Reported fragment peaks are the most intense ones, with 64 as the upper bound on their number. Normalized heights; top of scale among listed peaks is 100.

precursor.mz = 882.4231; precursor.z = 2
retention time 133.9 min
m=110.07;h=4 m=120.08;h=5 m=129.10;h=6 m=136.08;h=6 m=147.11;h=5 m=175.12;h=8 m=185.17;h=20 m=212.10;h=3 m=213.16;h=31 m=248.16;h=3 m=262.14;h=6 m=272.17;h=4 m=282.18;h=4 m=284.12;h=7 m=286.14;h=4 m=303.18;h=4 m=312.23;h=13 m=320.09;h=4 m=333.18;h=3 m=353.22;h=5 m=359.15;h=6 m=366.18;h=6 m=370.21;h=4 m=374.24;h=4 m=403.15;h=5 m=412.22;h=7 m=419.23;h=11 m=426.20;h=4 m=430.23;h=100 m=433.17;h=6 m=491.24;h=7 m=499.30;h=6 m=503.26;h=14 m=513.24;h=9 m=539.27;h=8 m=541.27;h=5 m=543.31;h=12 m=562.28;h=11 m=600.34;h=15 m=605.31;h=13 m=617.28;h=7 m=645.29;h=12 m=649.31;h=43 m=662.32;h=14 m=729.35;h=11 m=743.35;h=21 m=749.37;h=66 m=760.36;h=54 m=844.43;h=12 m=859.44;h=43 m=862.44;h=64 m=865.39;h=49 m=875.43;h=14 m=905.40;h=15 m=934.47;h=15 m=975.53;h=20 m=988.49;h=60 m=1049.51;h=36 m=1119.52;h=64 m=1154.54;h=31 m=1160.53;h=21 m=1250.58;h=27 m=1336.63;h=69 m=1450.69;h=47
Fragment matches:
mz,ion
147.11,y1
262.14,y2
333.18,y3
430.23,y4
543.31,y5
600.34,y6
760.36,y7
859.44,y8
988.49,y9
1119.52,y10
213.16,b2
129.10,y1-H2O
412.22,y4-H2O
743.35,y7-NH3
185.17,a2
282.18,int LPA
284.12,int PAD
320.09,int DGM(+15.99)
Rank 1: VLLDGM(+15.99)MEVC(+57.02)GLPADK - high, 98%
Monoisotopic mass: 1762.8304 Da
Precursor error: +0.7 ppm
Intensity explained: 38%
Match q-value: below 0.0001
Observed mass: 1762.832 Da
Order taken from the database: V1-L2, L3-M6

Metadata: Species in the dataset: Homo sapiens and Toxoplasma gondii RH. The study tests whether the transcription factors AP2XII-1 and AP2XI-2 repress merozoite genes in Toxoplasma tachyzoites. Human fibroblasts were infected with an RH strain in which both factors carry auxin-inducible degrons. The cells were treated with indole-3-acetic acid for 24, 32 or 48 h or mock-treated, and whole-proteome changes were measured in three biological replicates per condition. Sample conditions: strain: RH AP2XII-1 mAID / AP2XI-2 mAID; material: infected human foreskin fibroblast cells; genotype: AP2XII-1 and AP2XI-2 conditional double knockdown (auxin-inducible degron); treatment: indole-3-acetic acid (AP2 depletion); time: 48 h; medium: DMEM with 10% fetal bovine serum. Protein digestion was performed with trypsin. Instrument | Q Exactive HF.